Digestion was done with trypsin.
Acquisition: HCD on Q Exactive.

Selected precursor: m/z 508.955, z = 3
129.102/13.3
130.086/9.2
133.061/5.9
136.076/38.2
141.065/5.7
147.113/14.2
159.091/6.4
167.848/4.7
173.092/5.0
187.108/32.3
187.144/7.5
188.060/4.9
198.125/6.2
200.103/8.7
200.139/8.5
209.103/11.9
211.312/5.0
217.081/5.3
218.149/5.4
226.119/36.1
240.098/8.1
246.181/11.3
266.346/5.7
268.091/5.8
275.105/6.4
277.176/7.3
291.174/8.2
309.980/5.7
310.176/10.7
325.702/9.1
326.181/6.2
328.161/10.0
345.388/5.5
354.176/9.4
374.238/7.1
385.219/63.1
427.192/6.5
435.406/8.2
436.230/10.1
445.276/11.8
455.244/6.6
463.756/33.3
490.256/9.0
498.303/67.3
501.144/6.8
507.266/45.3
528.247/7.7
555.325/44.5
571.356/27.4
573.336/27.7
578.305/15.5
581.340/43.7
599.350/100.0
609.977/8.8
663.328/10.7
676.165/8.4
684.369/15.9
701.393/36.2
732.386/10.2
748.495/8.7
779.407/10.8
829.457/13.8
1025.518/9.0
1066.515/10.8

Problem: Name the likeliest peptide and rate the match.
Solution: RLDLTPQQQAQVK (near certain)

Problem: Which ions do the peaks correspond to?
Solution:
129.102  y1-H2O
130.086  y1-NH3
147.113  y1
198.125  int. PQ-CO
200.103  int. QA
226.119  int. PQ
246.181  y2
291.174  b5-H2O 2+
328.161  int. QQA
354.176  int. PQQ
374.238  y3
385.219  b3
445.276  y4
455.244  y8-NH3 2+
463.756  y8 2+
498.303  b4
571.356  a5
573.336  y5
581.340  b5-H2O
599.350  b5
684.369  y6-NH3
701.393  y6
829.457  y7
Probable co-eluting peptide: AHINAAQYEAM(+15.99)YK/3 at m/z 509.24, with b2 209.103, y2 310.176, b4 436.230, b5 507.266, y4 528.247, b6 578.305